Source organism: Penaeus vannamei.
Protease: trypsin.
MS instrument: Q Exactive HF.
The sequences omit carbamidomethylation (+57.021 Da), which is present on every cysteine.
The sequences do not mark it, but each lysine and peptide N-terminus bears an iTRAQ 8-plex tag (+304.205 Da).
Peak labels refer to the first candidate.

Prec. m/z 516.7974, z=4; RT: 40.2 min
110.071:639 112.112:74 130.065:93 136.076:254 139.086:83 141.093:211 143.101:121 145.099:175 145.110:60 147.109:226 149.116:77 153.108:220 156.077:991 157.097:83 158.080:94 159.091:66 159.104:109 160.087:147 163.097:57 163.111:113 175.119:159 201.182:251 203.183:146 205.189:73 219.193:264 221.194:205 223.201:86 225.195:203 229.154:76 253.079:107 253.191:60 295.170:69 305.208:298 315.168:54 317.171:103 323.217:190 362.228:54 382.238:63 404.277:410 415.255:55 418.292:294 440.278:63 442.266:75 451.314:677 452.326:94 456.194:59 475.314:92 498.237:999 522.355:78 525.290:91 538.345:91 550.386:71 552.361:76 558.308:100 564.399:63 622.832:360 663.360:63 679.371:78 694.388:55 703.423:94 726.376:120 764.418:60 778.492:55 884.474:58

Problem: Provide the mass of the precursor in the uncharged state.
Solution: 2063.160 Da, calculated as (m/z − 1.00728) × 4.

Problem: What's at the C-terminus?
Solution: The residue is lysine (K).

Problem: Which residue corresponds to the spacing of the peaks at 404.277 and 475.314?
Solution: For a gap of 71.037, the match is alanine (A), with residue mass 71.037.

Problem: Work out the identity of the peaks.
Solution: [(451.314, "y1+"), (522.355, "y2+"), (404.277, "b1+"), (475.314, "b2+"), (703.423, "b4+"), (558.308, "b7++"), (622.832, "b8++"), (679.371, "b9++"), (110.071, "imm. H"), (305.208, "tag ion")]

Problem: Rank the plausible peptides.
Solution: VALDFHQEIANAK (near certain)

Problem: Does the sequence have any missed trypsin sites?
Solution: Missed cleavages: none.

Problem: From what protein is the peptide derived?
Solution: Specific actin 2 (A0A2H4V3F2), residues 219 to 231; the same sequence is also encoded elsewhere (other genes: 2).